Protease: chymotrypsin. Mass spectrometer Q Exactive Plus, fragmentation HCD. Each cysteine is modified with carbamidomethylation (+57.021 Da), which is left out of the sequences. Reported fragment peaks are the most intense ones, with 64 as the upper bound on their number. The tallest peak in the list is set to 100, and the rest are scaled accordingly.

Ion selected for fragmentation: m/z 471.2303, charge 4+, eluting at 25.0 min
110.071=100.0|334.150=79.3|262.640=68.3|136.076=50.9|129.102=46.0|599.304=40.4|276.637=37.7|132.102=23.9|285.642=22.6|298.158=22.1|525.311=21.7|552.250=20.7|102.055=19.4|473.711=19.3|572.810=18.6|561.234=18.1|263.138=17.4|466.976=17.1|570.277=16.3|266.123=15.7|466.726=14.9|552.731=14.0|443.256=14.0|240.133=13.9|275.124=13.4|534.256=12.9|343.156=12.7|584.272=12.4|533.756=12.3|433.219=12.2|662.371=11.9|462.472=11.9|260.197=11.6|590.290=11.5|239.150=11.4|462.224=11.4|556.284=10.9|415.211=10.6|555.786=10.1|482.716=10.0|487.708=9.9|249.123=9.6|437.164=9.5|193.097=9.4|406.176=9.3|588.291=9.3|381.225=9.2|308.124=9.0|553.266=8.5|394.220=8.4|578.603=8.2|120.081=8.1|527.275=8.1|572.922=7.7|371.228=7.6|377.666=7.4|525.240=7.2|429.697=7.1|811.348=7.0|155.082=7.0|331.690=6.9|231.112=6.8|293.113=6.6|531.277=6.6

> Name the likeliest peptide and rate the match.
EFRHDSGYEVHHQKL - 99%

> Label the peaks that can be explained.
{"102.055": "a(1)", "110.071": "H immonium", "120.081": "F immonium", "132.102": "y(1)", "136.076": "Y immonium", "249.123": "a(2)", "260.197": "y(2)", "266.123": "int. HQ", "275.124": "int. HH", "276.637": "b(4)-H2O++", "285.642": "b(4)++", "293.113": "int. YE", "308.124": "int. SGY", "331.690": "y(5)++", "334.150": "b(5)-H2O++", "343.156": "b(5)++", "371.228": "y(3)-NH3", "377.666": "b(6)-H2O++", "381.225": "y(6)++", "394.220": "int. HQK", "406.176": "b(7)-H2O++", "415.211": "b(3)-H2O", "433.219": "b(3)", "437.164": "int. SGYE", "466.726": "p-H2O++++", "466.976": "p-NH3++++", "487.708": "b(8)-H2O++", "525.311": "y(4)", "527.275": "y(8)++", "531.277": "int. HHQK", "555.786": "y(9)++", "556.284": "y(9)++ isotope", "561.234": "b(9)++", "570.277": "b(4)", "584.272": "b(14)+++", "599.304": "y(10)++", "662.371": "y(5)", "811.348": "b(7)-H2O"}

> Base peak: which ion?
The identity of the m/z 110.071 peak is H immonium: the immonium ion of histidine.

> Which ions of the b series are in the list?
b3, b4, b5, b9 and b14.

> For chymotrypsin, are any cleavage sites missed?
2 found, after F2 and Y8.